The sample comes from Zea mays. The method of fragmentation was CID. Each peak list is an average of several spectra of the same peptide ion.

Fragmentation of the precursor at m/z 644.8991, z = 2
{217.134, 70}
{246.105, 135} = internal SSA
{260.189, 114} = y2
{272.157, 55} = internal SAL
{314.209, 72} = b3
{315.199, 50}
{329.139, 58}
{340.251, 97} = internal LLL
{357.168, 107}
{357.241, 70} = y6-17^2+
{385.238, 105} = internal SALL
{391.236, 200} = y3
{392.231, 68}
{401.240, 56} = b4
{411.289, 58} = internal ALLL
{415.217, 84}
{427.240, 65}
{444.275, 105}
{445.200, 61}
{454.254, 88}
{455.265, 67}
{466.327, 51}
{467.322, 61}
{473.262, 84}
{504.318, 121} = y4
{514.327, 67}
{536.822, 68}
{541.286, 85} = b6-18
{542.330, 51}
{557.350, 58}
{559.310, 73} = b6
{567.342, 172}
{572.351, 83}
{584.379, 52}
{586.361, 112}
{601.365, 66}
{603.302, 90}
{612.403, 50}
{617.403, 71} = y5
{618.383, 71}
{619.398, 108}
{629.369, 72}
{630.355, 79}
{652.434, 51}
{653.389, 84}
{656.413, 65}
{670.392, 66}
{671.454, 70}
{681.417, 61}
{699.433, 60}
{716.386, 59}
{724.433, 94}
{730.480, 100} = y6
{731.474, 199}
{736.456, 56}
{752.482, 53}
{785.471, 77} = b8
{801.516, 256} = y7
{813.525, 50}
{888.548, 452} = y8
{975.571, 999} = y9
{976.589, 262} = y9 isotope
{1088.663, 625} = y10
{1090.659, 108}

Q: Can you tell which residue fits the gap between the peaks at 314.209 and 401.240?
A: gap=87.031; residue=serine (S); residue mass=87.032

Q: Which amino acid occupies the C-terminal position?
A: That is lysine (K).

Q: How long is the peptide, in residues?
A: Residues: 12.

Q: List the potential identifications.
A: TVLSSALLLMIK - firm